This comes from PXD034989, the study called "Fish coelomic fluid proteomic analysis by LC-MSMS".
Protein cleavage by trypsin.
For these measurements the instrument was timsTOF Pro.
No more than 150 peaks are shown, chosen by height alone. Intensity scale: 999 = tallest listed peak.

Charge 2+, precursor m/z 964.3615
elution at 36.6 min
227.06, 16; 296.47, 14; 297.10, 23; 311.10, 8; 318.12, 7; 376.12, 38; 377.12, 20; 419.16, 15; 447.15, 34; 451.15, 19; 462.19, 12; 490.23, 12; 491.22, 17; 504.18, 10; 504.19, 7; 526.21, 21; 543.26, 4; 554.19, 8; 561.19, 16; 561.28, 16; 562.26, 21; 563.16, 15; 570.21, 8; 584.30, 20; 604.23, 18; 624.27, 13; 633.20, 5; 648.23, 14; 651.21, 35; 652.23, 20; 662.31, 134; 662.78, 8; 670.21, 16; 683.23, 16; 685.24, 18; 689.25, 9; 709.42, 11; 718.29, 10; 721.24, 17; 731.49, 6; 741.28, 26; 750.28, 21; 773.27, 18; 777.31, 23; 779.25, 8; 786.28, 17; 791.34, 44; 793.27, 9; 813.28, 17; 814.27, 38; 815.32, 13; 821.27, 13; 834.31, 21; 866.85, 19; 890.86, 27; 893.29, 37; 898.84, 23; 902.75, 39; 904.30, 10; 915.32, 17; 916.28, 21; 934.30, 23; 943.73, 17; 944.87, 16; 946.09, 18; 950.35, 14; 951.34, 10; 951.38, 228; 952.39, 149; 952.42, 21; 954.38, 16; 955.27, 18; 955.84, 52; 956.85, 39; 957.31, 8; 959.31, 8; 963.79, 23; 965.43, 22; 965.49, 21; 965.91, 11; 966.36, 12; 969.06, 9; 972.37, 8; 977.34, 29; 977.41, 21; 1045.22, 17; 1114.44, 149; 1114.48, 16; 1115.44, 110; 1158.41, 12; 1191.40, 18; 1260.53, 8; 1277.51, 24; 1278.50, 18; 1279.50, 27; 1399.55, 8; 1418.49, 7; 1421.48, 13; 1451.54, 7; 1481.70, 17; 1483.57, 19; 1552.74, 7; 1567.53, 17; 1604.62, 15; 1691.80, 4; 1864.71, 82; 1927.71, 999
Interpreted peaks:
376.12  b3
377.12  b3 isotope
419.16  a4
447.15  b4
490.23  y4
504.18  b5
543.26  y5-H2O
554.19  YC(cam)ET internal
633.20  b6-H2O
651.21  b6
662.31  y6
741.28  y12²⁺
750.28  b7-CH4SO
786.28  a7
791.34  y7
814.27  b7
834.31  y14²⁺
898.84  y15²⁺
951.38  y8
952.39  y8 isotope
955.84  parent-NH3²⁺
977.34  b8
1114.44  y9
1115.44  y9 isotope
1277.51  y10
1278.50  y10 isotope
1279.50  y10 2nd isotope
1567.53  b13
1927.71  parent
Match: MEDAGM(ox)YYC(cam)ETAEEGR, probability 99%
PTMs: oxidation on M6 and carbamidomethylation on C9
Precursor mass error: +0.7 ppm
Matched intensity: 64%
Cleavages seen: 12 of 15
Residues the ladder does not order: T11-A12, E14-R16